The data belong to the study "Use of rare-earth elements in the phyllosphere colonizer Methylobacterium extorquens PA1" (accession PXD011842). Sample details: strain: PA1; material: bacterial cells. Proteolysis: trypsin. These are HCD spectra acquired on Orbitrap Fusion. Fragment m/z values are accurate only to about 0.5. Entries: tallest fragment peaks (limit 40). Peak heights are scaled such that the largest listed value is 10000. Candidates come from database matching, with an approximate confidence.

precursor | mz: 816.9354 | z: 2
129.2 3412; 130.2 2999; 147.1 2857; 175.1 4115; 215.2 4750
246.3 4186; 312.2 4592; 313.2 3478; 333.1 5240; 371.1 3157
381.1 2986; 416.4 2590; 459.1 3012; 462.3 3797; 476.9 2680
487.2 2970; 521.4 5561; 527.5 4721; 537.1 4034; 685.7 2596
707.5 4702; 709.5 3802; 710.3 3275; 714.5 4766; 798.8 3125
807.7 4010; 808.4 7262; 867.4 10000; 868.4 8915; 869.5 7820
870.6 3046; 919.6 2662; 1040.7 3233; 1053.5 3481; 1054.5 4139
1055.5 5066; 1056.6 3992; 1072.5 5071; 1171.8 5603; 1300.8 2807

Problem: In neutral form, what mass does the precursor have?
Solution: Neutral mass = 2 × (m/z − 1.00728) = 1631.856 Da.

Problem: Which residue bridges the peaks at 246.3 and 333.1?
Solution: gap=86.8; residue=serine (S); residue mass=87.0

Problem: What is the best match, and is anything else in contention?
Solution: TIRPMDSATVVESVK
Assignment confidence: 99%
Alternative assignments: none close

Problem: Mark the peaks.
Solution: 129.2 -> y1-H2O | 147.1 -> y1 | 215.2 -> b2 | 246.3 -> y2 | 333.1 -> y3 | 371.1 -> b3 | 381.1 -> y7 2+ | 462.3 -> y4 | 487.2 -> b9 2+ | 537.1 -> b10 2+ | 714.5 -> b6 | 807.7 -> precursor-H2O 2+ | 919.6 -> y9 | 1072.5 -> b10 | 1171.8 -> b11 | 1300.8 -> b12